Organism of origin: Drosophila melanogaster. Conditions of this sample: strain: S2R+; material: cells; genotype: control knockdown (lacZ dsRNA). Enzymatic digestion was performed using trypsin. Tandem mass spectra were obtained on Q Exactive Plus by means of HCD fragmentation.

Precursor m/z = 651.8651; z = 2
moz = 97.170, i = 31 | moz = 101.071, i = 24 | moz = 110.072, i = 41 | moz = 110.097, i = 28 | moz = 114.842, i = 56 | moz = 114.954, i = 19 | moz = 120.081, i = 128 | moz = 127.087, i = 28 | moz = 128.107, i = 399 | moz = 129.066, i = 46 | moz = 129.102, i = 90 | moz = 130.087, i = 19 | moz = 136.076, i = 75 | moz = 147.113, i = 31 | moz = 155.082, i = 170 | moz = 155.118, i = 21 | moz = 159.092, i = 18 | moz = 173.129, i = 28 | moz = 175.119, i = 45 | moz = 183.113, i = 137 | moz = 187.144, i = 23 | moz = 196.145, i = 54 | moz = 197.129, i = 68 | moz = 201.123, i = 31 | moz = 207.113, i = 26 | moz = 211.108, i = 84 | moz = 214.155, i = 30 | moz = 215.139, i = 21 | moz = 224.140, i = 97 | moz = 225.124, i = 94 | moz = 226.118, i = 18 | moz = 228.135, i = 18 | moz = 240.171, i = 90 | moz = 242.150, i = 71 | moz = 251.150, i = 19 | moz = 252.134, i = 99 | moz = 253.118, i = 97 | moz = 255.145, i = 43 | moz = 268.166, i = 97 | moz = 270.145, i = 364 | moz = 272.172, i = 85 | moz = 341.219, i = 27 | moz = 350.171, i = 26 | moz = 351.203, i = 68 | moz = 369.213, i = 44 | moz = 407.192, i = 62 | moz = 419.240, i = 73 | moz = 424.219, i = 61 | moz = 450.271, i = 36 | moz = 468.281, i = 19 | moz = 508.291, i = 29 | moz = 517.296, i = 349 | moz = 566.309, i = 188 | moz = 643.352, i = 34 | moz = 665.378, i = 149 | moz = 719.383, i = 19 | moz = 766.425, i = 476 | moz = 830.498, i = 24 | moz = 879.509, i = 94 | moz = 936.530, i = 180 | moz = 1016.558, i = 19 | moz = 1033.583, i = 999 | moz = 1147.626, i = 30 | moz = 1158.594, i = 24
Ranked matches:
- [Acetyl]-LNPGITVFFPR | low
Precursor neutral mass: 1301.716 Da
Interpreted peaks: 120.081 F immonium; 127.087 int PG-CO; 128.107 a1; 155.082 int PG; 173.129 int TV-CO; 175.119 y1; 183.113 int TV-H2O; 187.144 int IT-CO; 197.129 int IT-H2O; 201.123 int TV; 215.139 int IT; 242.150 a2; 252.134 b2-H2O; 253.118 b2-NH3; 255.145 y2-NH3; 268.166 int PGI; 270.145 b2; 272.172 y2; 350.171 b3-NH3; 369.213 int PGIT; 407.192 b4-NH3; 419.240 y3; 424.219 b4; 468.281 int PGITV; 508.291 y9-H2O²⁺; 517.296 y9²⁺; 566.309 y4; 643.352 precursor-NH3²⁺; 665.378 y5; 766.425 y6; 879.509 y7; 936.530 y8; 1016.558 y9-NH3; 1033.583 y9; 1147.626 y10